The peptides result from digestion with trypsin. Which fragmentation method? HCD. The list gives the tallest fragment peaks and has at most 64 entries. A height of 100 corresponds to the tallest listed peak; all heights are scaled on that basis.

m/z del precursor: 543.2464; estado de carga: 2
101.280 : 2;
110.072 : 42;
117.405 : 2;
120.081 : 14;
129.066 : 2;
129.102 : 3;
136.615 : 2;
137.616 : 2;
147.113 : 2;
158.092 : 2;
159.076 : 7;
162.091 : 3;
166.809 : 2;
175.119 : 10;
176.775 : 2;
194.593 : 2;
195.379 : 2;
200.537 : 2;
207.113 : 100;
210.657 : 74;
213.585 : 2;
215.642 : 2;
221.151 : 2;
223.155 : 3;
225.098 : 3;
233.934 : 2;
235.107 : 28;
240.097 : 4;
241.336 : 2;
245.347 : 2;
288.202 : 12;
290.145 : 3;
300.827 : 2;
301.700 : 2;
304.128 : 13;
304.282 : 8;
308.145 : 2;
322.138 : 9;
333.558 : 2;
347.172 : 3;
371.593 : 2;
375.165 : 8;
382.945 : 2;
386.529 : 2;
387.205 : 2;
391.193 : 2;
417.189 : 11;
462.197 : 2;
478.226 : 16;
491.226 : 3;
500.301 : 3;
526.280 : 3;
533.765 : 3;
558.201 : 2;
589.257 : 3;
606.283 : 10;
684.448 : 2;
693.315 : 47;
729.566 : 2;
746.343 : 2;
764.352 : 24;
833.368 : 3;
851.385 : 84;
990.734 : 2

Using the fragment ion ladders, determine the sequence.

The neutral mass of the precursor (m/z 543.2464, 2+) is 1084.478 Da.

Reading from the C-terminal end, the y series starts at water plus a proton (19.018):
y1 175.119: +156.101 = R
y2 290.145: +115.026 = D
y3 391.193: +101.048 = T
y4 478.226: +87.033 = S
y5 606.283: +128.057 = Q
y6 693.315: +87.032 = S
y7 764.352: +71.037 = A
y8 851.385: +87.033 = S
End of the y ladder to MH+: 234.10 = a mass that would fit A + Y, or F + S, or H + P

b-ion series, N-terminus onward, starting at 1.007 (a proton):
b2 235.107: +234.100 = a mass that would fit A + Y, or F + S, or H + P
b3 322.138: +87.031 = S

So far the sequence reads [gap 234.100]SASQSTDR, with masses in place of the unread parts.

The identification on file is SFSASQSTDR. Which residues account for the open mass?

234.100 = SF (calculated 234.100)
Its calculated mass is 1084.479 Da, and the precursor gives 1084.478.

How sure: 99%
Annotation: immonium F (120.08), y1-NH3 (158.09), int SA (159.08), y1 (175.12), a2 (207.11), b2 (235.11), y2 (290.15), b3-H2O (304.13), b3 (322.14), b4-H2O (375.17), y3 (391.19), y8-H2O^2 (417.19), b5-H2O (462.20), y4 (478.23), y5-NH3 (589.26), y5 (606.28), y6 (693.32), y7-H2O (746.34), y7 (764.35), y8-H2O (833.37), y8 (851.39)